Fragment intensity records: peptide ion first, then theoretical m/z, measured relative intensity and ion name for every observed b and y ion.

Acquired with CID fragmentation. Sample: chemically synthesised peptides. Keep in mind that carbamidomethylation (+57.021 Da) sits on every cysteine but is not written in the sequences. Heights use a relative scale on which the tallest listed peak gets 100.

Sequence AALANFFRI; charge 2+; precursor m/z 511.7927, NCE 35
256.166 14 <b(3)>,
288.203 18 <y(2)>,
327.203 20 <b(4)>,
348.695 1 <y(5)(2+)>,
384.214 2 <y(6)(2+)>,
435.271 38 <y(3)>,
441.246 83 <b(5)>,
446.245 100 <b(8)(2+)>,
476.274 8 <y(8)(2+)>,
582.340 23 <y(4)>,
588.314 8 <b(6)>,
696.383 49 <y(5)>,
735.382 5 <b(7)>,
767.420 36 <y(6)>,
880.504 12 <y(7)>,
891.484 14 <b(8)>

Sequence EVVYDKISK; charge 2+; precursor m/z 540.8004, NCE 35
229.118 24 <b(2)>,
234.145 12 <y(2)>,
328.187 9 <b(3)>,
347.229 8 <y(3)>,
377.211 17 <y(6)(2+)>,
424.232 3 <b(7)(2+)>,
426.745 87 <y(7)(2+)>,
467.748 2 <b(8)(2+)>,
475.324 37 <y(4)>,
476.279 40 <y(8)(2+)>,
491.250 6 <b(4)>,
590.351 37 <y(5)>,
606.277 6 <b(5)>,
734.372 3 <b(6)>,
753.414 100 <y(6)>,
847.456 8 <b(7)>,
852.483 97 <y(7)>,
934.488 10 <b(8)>

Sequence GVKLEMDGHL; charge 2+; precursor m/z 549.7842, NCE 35
269.161 9 <y(2)>,
285.192 9 <b(3)>,
286.628 2 <y(5)(2+)>,
326.182 20 <y(3)>,
329.683 2 <b(6)(2+)>,
351.150 1 <y(6)(2+)>,
387.197 4 <b(7)(2+)>,
398.276 32 <b(4)>,
407.692 2 <y(7)(2+)>,
415.707 6 <b(8)(2+)>,
441.209 15 <y(4)>,
471.739 100 <y(8)(2+)>,
484.237 52 <b(9)(2+)>,
521.273 29 <y(9)(2+)>,
527.319 40 <b(5)>,
572.250 28 <y(5)>,
658.359 17 <b(6)>,
701.292 55 <y(6)>,
773.386 29 <b(7)>,
814.376 67 <y(7)>,
830.408 8 <b(8)>,
942.471 14 <y(8)>,
967.467 3 <b(9)>

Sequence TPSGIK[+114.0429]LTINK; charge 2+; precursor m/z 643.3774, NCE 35
199.108 9 <b(2)>,
261.156 21 <y(2)>,
286.140 2 <b(3)>,
343.161 4 <b(4)>,
374.240 22 <y(3)>,
406.237 2 <b(7)(2+)>,
415.758 7 <y(6)(2+)>,
456.245 12 <b(5)>,
456.761 5 <b(8)(2+)>,
472.300 7 <y(7)(2+)>,
475.287 43 <y(4)>,
500.811 10 <y(8)(2+)>,
513.303 4 <b(9)(2+)>,
544.327 100 <y(9)(2+)>,
570.325 13 <b(10)(2+)>,
588.372 30 <y(5)>,
592.854 74 <y(10)(2+)>,
698.383 17 <b(6)>,
811.467 21 <b(7)>,
830.509 57 <y(6)>,
912.515 17 <b(8)>,
943.594 7 <y(7)>,
1000.615 33 <y(8)>,
1025.599 33 <b(9)>,
1087.647 26 <y(9)>,
1139.642 15 <b(10)>

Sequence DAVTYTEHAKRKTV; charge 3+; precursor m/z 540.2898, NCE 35
187.071 8 <b(2)>,
286.140 7 <b(3)>,
387.187 4 <b(4)>,
420.264 5 <y(7)(2+)>,
484.785 2 <y(8)(2+)>,
558.770 1 <b(10)(2+)>,
616.841 27 <y(10)(2+)>,
667.365 100 <y(11)(2+)>,
700.868 1 <b(12)(2+)>,
716.899 49 <y(12)(2+)>

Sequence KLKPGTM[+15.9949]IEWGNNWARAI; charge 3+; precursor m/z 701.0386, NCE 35
242.186 8 <b(2)>,
359.240 23 <y(3)>,
365.703 3 <y(6)(2+)>,
370.281 16 <b(3)>,
386.723 3 <b(7)(2+)>,
422.725 4 <y(7)(2+)>,
430.277 45 <y(4)>,
443.265 7 <b(8)(2+)>,
451.236 3 <y(8)(2+)>,
467.334 4 <b(4)>,
507.786 21 <b(9)(2+)>,
524.355 3 <b(5)>,
544.275 26 <y(9)(2+)>,
600.826 40 <b(10)(2+)>,
608.797 4 <y(10)(2+)>,
616.357 45 <y(5)>,
625.403 12 <b(6)>,
629.337 21 <b(11)(2+)>,
665.339 11 <y(11)(2+)>,
686.358 25 <b(12)(2+)>,
730.399 27 <y(6)>,
738.856 1 <y(12)(2+)>,
743.380 29 <b(13)(2+)>,
772.439 5 <b(7)>,
789.380 1 <y(13)(2+)>,
817.891 4 <y(14)(2+)>,
836.419 32 <b(14)(2+)>,
844.442 34 <y(7)>,
866.417 100 <y(15)(2+)>,
871.938 37 <b(15)(2+)>,
885.523 29 <b(8)>,
901.464 85 <y(8)>,
930.465 29 <y(16)(2+)>,
949.988 14 <b(16)(2+)>,
985.507 33 <b(17)(2+)>,
987.007 27 <y(17)(2+)>,
1014.565 27 <b(9)>,
1087.543 60 <y(9)>,
1200.645 5 <b(10)>,
1216.586 11 <y(10)>,
1257.666 4 <b(11)>,
1329.670 3 <y(11)>

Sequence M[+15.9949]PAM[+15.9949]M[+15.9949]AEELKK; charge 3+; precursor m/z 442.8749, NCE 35
147.113 5 <y(1)>,
194.650 3 <y(3)(2+)>,
245.095 6 <b(2)>,
259.171 7 <y(4)(2+)>,
275.208 3 <y(2)>,
316.133 2 <b(3)>,
323.692 2 <y(5)(2+)>,
359.211 14 <y(6)(2+)>,
388.292 7 <y(3)>,
432.728 8 <y(7)(2+)>,
463.168 8 <b(4)>,
506.246 60 <y(8)(2+)>,
517.334 19 <y(4)>,
541.765 50 <y(9)(2+)>,
590.291 100 <y(10)(2+)>,
610.203 10 <b(5)>,
646.377 18 <y(5)>,
681.240 5 <b(6)>,
717.414 5 <y(6)>,
810.283 2 <b(7)>,
939.326 1 <b(8)>,
1052.410 3 <b(9)>

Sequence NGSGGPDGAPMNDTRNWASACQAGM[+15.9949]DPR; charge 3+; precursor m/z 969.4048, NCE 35
272.172 4 <y(2)>,
585.226 4 <b(7)>,
590.248 1 <y(11)(2+)>,
591.255 6 <y(5)>,
642.248 2 <b(8)>,
662.293 6 <y(6)>,
683.287 1 <y(12)(2+)>,
713.285 6 <b(9)>,
714.302 3 <b(15)(2+)>,
771.323 2 <b(16)(2+)>,
790.351 4 <y(7)>,
810.338 2 <b(10)>,
818.359 3 <y(14)(2+)>,
864.363 11 <b(17)(2+)>,
868.883 20 <y(15)(2+)>,
899.882 5 <b(18)(2+)>,
926.397 8 <y(16)(2+)>,
941.378 2 <b(11)>,
943.398 8 <b(19)(2+)>,
950.382 7 <y(8)>,
983.418 2 <y(17)(2+)>,
1021.419 5 <y(9)>,
1048.938 1 <y(18)(2+)>,
1055.421 2 <b(12)>,
1058.932 3 <b(21)(2+)>,
1097.465 100 <y(19)(2+)>,
1108.451 14 <y(10)>,
1122.961 6 <b(22)(2+)>,
1132.983 28 <y(20)(2+)>,
1158.479 6 <b(23)(2+)>,
1161.494 26 <y(21)(2+)>,
1170.448 7 <b(13)>,
1179.488 8 <y(11)>,
1186.990 1 <b(24)(2+)>,
1219.008 3 <y(22)(2+)>,
1260.508 4 <b(25)(2+)>,
1267.534 23 <y(23)(2+)>,
1271.496 1 <b(14)>,
1296.045 10 <y(24)(2+)>,
1318.021 67 <b(26)(2+)>,
1324.555 13 <y(25)(2+)>,
1365.567 2 <y(12)>,
1727.719 1 <b(17)>,
1798.756 1 <b(18)>

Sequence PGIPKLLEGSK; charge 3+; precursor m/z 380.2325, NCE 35
147.113 8 <y(1)>,
155.081 23 <b(2)>,
210.608 1 <y(4)(2+)>,
234.145 2 <y(2)>,
247.160 10 <b(5)(2+)>,
267.150 8 <y(5)(2+)>,
268.166 27 <b(3)>,
291.166 23 <y(3)>,
303.702 29 <b(6)(2+)>,
323.692 33 <y(6)(2+)>,
360.244 10 <b(7)(2+)>,
365.218 21 <b(4)>,
387.740 2 <y(7)(2+)>,
420.209 43 <y(4)>,
424.766 5 <b(8)(2+)>,
436.266 100 <y(8)(2+)>,
453.276 3 <b(9)(2+)>,
493.313 48 <b(5)>,
496.792 4 <b(10)(2+)>,
521.319 90 <y(10)(2+)>,
533.293 61 <y(5)>,
606.397 5 <b(6)>,
646.377 28 <y(6)>,
719.481 1 <b(7)>,
871.525 4 <y(8)>